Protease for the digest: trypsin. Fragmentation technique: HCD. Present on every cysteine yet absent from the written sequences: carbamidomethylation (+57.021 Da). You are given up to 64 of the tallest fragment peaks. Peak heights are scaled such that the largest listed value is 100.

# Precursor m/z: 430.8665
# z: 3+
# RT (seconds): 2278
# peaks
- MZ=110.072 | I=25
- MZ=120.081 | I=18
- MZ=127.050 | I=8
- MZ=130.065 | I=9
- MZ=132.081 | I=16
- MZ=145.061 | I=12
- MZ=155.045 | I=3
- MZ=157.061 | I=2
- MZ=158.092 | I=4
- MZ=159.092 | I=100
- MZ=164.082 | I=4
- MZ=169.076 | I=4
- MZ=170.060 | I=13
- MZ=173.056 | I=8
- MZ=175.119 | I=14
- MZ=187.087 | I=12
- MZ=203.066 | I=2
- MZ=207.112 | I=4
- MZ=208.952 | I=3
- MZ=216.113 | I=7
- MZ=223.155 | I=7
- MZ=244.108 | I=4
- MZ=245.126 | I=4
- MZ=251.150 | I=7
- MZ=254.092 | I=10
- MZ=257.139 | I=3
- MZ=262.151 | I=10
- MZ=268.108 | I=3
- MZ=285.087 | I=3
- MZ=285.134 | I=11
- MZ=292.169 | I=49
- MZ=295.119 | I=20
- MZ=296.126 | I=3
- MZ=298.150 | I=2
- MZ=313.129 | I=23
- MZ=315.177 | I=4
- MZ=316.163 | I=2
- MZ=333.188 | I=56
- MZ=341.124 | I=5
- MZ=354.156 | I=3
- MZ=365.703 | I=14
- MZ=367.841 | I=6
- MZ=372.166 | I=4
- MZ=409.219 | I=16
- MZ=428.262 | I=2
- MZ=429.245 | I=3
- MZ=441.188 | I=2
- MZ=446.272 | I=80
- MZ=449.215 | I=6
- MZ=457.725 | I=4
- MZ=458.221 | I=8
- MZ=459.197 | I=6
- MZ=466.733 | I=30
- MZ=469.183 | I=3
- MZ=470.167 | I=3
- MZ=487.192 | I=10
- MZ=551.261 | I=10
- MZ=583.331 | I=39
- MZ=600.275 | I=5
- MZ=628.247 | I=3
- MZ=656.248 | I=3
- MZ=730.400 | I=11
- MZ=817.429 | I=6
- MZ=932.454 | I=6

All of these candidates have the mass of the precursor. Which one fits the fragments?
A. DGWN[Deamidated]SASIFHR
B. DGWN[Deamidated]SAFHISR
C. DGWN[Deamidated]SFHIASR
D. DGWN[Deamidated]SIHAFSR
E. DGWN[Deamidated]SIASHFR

C, namely DGWN[Deamidated]SFHIASR.

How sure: high, 99%
Explained peaks:
- imm(H), 110.07
- imm(F), 120.08
- a_2, 145.06
- b_2-H2O, 155.05
- y_1-NH3, 158.09
- imm(W), 159.09
- b_2, 173.06
- y_1, 175.12
- internal N[Deamidated]S, 203.07
- internal GW-CO, 216.11
- internal HI-CO, 223.16
- internal GW, 244.11
- y_2-NH3, 245.13
- internal HI, 251.15
- internal FH-CO, 257.14
- y_2, 262.15
- internal FH, 285.13
- y_5++, 292.17
- y_3-H2O, 315.18
- y_3-NH3, 316.16
- y_3, 333.19
- b_3-H2O, 341.12
- internal SFH-H2O, 354.16
- y_6++, 365.70
- internal SFH, 372.17
- y_7++, 409.22
- y_4-H2O, 428.26
- y_4-NH3, 429.25
- y_4, 446.27
- y_8-H2O++, 457.73
- y_8-NH3++, 458.22
- y_8++, 466.73
- internal N[Deamidated]SFH, 487.19
- y_9-NH3++, 551.26
- y_5, 583.33
- y_6, 730.40
- y_7, 817.43
- y_8, 932.45